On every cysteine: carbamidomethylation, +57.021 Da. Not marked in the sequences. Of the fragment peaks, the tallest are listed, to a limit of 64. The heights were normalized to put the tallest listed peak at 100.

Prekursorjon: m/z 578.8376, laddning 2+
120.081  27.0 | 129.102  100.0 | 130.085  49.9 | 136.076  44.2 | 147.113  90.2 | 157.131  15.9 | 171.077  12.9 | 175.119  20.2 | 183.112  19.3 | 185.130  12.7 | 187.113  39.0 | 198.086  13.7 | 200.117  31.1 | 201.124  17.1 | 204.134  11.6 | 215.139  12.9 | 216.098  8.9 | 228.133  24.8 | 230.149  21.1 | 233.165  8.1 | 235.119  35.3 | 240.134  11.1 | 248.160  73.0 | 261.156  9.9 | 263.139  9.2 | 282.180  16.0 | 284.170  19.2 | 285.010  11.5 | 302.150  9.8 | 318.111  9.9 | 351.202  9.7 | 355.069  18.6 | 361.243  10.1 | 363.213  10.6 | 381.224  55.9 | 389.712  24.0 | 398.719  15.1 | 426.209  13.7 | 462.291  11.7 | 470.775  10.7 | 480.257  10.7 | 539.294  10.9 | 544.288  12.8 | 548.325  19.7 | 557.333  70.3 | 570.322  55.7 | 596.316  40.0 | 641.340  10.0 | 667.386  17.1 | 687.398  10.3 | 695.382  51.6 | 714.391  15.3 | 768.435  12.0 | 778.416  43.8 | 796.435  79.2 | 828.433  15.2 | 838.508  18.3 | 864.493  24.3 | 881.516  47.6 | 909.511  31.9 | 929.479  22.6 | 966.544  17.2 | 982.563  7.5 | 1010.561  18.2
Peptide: [Carbamyl]-RPELGVTLTK (low)
Measured neutral mass: 1155.661 Da
Fragment ions: [(147.113, "y1"), (248.160, "y2"), (361.243, "y3"), (462.291, "y4"), (200.117, "b1"), (426.209, "b3"), (539.294, "b4"), (596.316, "b5"), (695.382, "b6"), (796.435, "b7"), (398.719, "b7++"), (909.511, "b8"), (1010.561, "b9"), (129.102, "y1-H2O"), (130.085, "y1-NH3"), (230.149, "y2-H2O"), (470.775, "y9-NH3++"), (778.416, "b7-H2O"), (389.712, "b7-H2O++"), (667.386, "a6"), (768.435, "a7"), (881.516, "a8"), (982.563, "a9"), (570.322, "precursor-NH3++"), (183.112, "int VT-H2O"), (201.124, "int VT"), (215.139, "int TL")]

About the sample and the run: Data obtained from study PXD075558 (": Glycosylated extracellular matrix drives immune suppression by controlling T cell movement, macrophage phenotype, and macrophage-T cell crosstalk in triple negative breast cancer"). Sample origin: Homo sapiens. The protease used was trypsin. Spectrometer: Q Exactive.